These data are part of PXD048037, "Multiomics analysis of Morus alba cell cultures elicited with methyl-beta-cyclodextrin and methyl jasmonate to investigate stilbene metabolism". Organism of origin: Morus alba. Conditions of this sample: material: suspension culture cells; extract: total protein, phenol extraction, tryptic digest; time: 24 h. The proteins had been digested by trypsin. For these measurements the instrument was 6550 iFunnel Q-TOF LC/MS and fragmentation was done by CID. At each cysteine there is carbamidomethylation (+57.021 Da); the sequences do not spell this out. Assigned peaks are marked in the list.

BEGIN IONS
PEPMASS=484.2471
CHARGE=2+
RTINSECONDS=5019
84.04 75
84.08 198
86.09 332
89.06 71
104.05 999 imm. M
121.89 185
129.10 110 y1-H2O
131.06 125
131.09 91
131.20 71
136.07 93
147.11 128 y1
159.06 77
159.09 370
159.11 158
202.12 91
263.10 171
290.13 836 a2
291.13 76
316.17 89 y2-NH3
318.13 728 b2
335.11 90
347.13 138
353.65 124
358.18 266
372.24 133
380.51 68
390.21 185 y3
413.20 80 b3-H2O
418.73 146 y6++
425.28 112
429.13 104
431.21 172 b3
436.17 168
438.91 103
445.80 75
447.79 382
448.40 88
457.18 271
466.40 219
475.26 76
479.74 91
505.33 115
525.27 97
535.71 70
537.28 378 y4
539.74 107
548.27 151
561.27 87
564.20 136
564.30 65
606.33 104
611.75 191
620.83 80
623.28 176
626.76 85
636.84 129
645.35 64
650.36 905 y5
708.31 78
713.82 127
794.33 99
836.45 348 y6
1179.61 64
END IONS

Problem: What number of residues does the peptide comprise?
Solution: Its length is 7 residues.

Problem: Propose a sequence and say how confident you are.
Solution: MWIFGWK
Conf.: fairly high